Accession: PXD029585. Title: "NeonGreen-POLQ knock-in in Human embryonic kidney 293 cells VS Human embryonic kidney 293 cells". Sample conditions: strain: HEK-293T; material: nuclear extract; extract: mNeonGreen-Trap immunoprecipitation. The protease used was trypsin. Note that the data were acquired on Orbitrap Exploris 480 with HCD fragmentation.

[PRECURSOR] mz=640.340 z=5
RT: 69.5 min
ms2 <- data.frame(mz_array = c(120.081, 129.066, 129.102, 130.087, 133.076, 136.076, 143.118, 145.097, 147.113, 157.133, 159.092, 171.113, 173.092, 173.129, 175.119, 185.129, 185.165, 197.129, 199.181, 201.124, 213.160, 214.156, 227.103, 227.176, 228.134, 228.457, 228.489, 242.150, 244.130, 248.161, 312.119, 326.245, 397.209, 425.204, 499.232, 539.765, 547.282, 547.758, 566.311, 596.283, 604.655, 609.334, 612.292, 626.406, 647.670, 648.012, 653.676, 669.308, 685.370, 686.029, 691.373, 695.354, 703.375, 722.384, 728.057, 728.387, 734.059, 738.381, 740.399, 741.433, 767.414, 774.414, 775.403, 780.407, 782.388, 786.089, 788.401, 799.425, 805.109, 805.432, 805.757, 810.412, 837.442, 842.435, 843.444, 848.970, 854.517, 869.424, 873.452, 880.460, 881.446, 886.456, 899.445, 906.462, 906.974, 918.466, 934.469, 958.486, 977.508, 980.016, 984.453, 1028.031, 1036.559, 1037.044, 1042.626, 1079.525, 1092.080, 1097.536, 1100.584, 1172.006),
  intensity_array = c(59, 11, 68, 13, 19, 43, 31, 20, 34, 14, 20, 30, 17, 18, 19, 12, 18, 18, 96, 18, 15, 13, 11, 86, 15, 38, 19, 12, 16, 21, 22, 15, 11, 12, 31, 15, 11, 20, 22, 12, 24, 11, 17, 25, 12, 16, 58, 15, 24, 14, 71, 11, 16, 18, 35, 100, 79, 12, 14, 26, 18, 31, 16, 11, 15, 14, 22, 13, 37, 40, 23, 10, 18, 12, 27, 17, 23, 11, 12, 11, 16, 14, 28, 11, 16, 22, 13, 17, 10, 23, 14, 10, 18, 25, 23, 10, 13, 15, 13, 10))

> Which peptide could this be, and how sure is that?
LLVAGSEDGGVQLFDISGRAPLRQFEGHTK
Confidence: near certain
Next best: n/a

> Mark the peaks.
- immonium F, 120.081
- y1-H2O+, 129.102
- y1-NH3+, 130.087
- y1+, 147.113
- a2+, 199.181
- b2+, 227.176
- int VAG, 228.134
- y2+, 248.161
- b3+, 326.245
- y15+++, 566.311
- y16+++, 604.655
- y17+++, 653.676
- y18+++, 691.373
- y19+++, 734.059
- y13-NH3++, 740.399
- y21+++, 786.089
- y22+++, 805.109
- b9+, 842.435
- y23+++, 843.444
- y15++, 848.970
- b10-H2O+, 881.446
- y24+++, 886.456
- b10+, 899.445
- y26+++, 934.469
- y17++, 980.016
- y18-NH3++, 1028.031
- y18++, 1036.559
- y19-NH3++, 1092.080
- y19++, 1100.584
Likely co-fragmented peptide: LALDMEISAYR/2 at m/z 641.33, with y1+ 175.119, b2+ 185.129, y5+ 609.334, y6+ 738.381, y7+ 869.424, y8+ 984.453, y9+ 1097.536